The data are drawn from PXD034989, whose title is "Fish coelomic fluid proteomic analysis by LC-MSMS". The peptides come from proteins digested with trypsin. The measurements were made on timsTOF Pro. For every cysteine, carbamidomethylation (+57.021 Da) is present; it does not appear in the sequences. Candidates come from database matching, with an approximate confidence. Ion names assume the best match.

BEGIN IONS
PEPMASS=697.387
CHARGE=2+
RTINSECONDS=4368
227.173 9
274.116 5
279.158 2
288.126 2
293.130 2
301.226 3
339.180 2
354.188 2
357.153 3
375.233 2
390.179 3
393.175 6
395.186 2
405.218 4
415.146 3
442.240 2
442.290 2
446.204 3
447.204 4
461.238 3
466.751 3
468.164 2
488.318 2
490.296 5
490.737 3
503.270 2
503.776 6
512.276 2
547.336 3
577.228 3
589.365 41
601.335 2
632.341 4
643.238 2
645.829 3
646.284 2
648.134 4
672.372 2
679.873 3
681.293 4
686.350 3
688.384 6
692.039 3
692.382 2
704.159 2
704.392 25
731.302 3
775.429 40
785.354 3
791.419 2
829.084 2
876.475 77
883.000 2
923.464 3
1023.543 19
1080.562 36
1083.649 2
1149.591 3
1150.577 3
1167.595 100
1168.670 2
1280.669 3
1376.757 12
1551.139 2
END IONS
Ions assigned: 1167.595 y11, 876.475 y8, 589.365 y5, 775.429 y7, 1080.562 y10, 704.392 y6, 1023.543 y9, 227.173 b2, 688.384 precursor-H2O++, 393.175 int SGFT, 1280.669 y12, 1149.591 y11-H2O, 1150.577 y11-NH3, 601.335 b6-H2O, 503.270 y9-H2O++, 488.318 y4, 672.372 b7-H2O, 512.276 y9++
Sequence: LLSGFTADTSLLR - near certain, 99%
PTMs: none
Elemental formula: C62H104N16O20
Monoisotopic mass: 1392.7613 Da
Matched intensity: 73%
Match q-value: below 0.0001
Protein: Alpha-2-macroglobulin-like (LOC113115119, A0A6P6QXJ0)
Measured neutral mass: 1392.759 Da
Residues whose order the peaks leave open: S10-R13